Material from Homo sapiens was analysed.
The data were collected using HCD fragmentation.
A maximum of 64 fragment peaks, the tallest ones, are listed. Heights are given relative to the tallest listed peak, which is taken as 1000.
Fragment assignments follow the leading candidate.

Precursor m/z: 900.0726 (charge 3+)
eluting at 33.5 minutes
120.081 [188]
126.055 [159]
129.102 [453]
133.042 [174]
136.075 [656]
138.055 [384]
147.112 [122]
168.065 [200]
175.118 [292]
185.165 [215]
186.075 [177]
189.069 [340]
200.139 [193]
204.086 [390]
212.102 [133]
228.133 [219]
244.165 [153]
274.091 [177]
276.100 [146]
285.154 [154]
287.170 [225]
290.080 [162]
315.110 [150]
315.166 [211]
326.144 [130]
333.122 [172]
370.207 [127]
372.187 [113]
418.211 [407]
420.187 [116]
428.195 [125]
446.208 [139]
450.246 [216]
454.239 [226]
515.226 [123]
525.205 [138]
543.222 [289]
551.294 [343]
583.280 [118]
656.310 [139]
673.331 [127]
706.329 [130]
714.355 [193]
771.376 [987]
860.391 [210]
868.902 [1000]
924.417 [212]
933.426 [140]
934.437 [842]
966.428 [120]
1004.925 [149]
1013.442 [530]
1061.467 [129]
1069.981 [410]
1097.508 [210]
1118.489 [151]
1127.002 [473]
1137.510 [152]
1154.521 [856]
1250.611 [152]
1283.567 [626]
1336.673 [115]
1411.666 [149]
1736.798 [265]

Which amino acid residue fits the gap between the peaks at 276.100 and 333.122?
The two peaks differ by 57.022; this matches glycine (G), residue mass 57.021.

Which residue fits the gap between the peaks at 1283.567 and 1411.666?
Here the gap is 128.099, a match for lysine (K) with its residue mass of 128.095.

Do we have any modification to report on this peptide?
Reportable modification: yes; carbamidomethylation on C8.

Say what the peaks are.
175.118: y1 +R | 450.246: y4 +GAF | 551.294: y5 +T | 714.355: y6 +Y | 771.376: y7 +G | 934.437: y8 +Y | 1097.508: y9 +Y | 1154.521: y10 +G | 1283.567: y11 +E | 1411.666: y12 +K | 706.329: y12²⁺ | 1736.798: y15 +PNN | 868.902: y15²⁺ | 933.426: y16²⁺ +E | 1013.442: y17²⁺ +C(cam) | 1069.981: y18²⁺ +L | 1127.002: y19²⁺ +N | 189.069: b2 +MG | 276.100: b3 +S | 333.122: b4 +G | 446.208: b5 +L | 673.331: b7 +NL | 1137.510: y10-NH3 | 860.391: y15-NH3²⁺ | 924.417: y16-H2O²⁺ | 1004.925: y17-NH3²⁺ | 1061.467: y18-NH3²⁺ | 1118.489: y19-NH3²⁺ | 315.110: b4-H2O | 428.195: b5-H2O | 543.222: b6-NH3 | 656.310: b7-NH3 | 418.211: a5 | 200.139: int LN-CO | 212.102: int PN | 228.133: int LN | 285.154: int GLN | 290.080: int C(cam)E | 315.166: int KEG | 326.144: int PNN | 372.187: int NKE | 454.239: int PNNK | 583.280: int PNNKE | 120.081: imm(F) | 133.042: imm(C(cam)) | 136.075: imm(Y)

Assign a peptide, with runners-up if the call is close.
- MGSGLNLC(cam)EPNNKEGYYGYTGAFR (prob. 0.99)

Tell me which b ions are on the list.
b2, b3, b4, b5 and b7.

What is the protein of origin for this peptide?
Serotransferrin (TF, P02787), residues 518 to 541.

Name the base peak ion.
It is y15²⁺ at m/z 868.902: the last 15 residues (PNNKEGYYGYTGAFR), charge 2+.

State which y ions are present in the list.
y1, y4, y5, y6, y7, y8, y9, y10, y11, y12, y15, y16, y17, y18 and y19.